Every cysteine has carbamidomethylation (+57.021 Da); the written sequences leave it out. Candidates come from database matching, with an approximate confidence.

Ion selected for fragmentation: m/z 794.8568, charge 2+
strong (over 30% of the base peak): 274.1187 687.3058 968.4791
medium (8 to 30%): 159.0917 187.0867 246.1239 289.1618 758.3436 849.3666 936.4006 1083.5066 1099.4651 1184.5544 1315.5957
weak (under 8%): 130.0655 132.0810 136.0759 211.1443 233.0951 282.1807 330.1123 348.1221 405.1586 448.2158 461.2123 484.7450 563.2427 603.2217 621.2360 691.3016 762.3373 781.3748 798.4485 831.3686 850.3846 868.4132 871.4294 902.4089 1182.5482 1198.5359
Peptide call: SWMTDPLAPEGDNR
Match confidence: 0.99
Monoisotopic mass: 1587.6988 Da; Cleavages seen: 9 of 13; Protein's organism: Homo sapiens; Precursor neutral mass: 1587.699 Da
Annotated peaks: Imm-W = 159.0917, internal MT = 233.0951, a2 = 246.1239, b2 = 274.1187, internal PLA = 282.1807, y2 = 289.1618, internal MTD-H2O = 330.1123, internal MTD = 348.1221, b3 = 405.1586, y4 = 461.2123, y9^2 = 484.7450, b5-H2O = 603.2217, b5 = 621.2360, y6 = 687.3058, y7 = 758.3436, b7 = 831.3686, y8 = 871.4294, b8 = 902.4089, y9 = 968.4791, y10 = 1083.5066, y11 = 1184.5544, y12 = 1315.5957
Further peaks fit a co-eluting peptide: LPTNPEESWQVYSSAQDSEGR (3+, m/z 794.03): b2 = 211.1443, y4 = 448.2158, y5 = 563.2427, y6 = 691.3016, y7 = 762.3373, b7 = 781.3748, y8 = 849.3666, y9 = 936.4006, y10 = 1099.4651, b10 = 1182.5482, y11 = 1198.5359

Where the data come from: Derived from Homo sapiens. Fragmented by HCD.